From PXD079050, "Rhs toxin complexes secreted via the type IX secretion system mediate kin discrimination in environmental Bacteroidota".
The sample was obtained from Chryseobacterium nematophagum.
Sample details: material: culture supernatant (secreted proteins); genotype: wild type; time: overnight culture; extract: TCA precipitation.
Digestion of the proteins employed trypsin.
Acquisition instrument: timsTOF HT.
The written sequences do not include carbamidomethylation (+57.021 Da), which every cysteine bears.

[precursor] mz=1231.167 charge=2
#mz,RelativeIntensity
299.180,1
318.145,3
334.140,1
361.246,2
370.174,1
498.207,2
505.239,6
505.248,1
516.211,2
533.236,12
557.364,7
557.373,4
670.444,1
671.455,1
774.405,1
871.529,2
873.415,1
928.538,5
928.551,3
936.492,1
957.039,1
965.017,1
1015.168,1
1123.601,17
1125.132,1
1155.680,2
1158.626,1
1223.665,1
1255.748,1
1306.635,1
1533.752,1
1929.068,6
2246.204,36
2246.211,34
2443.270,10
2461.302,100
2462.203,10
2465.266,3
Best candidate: TNPGYPIEYTAVNIGSNLPVTIK - 90%
Chemical formula: C112H177N27O35
Intensity explained: 71%
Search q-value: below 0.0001
Measured neutral mass: 2460.319 Da
Residues the ladder does not order: T1-N2, P3-G4, P6-V12, N13-I14, S16-N17, P19-V20, T21-K23
Identified fragments:
int. PGY: 318.145
y3+: 361.246
b4+: 370.174
a5+: 505.239
b5-NH3+: 516.211
b5+: 533.236
y5+: 557.364
y6+: 670.444
y8+: 871.529
y9+: 928.551
y21++: 1123.601
y11+: 1155.680
b12+: 1306.635
b14+: 1533.752
y18+: 1929.068
y21+: 2246.204
prec+: 2461.302